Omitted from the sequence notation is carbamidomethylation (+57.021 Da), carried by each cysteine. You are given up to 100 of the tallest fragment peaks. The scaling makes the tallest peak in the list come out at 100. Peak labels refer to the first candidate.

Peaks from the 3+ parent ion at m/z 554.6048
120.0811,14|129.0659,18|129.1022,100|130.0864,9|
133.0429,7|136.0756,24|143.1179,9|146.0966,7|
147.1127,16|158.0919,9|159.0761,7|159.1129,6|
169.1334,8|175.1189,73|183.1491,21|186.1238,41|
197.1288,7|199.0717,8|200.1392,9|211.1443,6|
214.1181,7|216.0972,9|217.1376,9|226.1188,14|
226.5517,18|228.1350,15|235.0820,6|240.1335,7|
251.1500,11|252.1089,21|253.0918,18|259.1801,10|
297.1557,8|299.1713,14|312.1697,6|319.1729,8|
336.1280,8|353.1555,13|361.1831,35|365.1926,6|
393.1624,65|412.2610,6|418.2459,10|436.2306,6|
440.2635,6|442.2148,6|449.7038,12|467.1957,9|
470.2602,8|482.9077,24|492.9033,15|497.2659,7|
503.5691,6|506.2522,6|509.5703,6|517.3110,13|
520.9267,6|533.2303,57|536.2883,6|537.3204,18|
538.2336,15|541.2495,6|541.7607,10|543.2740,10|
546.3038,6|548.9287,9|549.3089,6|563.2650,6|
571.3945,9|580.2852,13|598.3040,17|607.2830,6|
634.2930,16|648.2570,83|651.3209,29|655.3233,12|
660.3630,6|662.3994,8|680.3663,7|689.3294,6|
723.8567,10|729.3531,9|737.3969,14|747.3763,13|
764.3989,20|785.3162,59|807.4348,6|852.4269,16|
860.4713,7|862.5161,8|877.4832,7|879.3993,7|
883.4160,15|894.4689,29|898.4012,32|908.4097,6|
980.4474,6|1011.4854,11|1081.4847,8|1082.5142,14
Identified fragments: 175.1189 y1, 361.1831 y3, 533.2303 y5, 648.2570 y6, 785.3162 y7, 393.1624 y7^2+, 898.4012 y8, 449.7038 y8^2+, 1011.4854 y9, 506.2522 y9^2+, 1082.5142 y10, 541.7607 y10^2+, 598.3040 y11^2+, 655.3233 y12^2+, 723.8567 y13^2+, 482.9077 y13^3+, 216.0972 b2, 353.1555 b3, 467.1957 b4, 580.2852 b5, 651.3209 b6, 764.3989 b7, 877.4832 b8, 158.0919 y1-NH3, 199.0717 b2-NH3, 336.1280 b3-NH3, 634.2930 b6-NH3, 747.3763 b7-NH3, 860.4713 b8-NH3, 548.9287 precursor-NH3^3+, 200.1392 NL-CO internal, 228.1350 NL internal, 251.1500 LH internal, 252.1089 NH internal, 253.0918 HD internal, 299.1713 NLA internal, 365.1926 HNL internal, 436.2306 HNLA internal
Best match: TNHNLAILHDGDADR
Estimated probability: 99%
Runners-up: none
Precursor mass error: +0.5 ppm
Cleavages seen: 11 of 14
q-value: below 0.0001
Source protein: Phosphoglucosamine mutase (glmM, H9UDB5)
Organism: Fervidobacterium pennivorans
Neutral mass: 1660.793 Da
Order not fixed by the main ion series: T1-N2, G11-D12, A13-D14

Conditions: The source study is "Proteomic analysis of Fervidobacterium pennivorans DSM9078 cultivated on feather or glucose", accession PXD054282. The sample under study is from Fervidobacterium pennivorans DSM 9078. Conditions of this sample: strain: DSM 9078; genome: CP003260. enzyme=trypsin. Spectra were acquired on Orbitrap Exploris 480.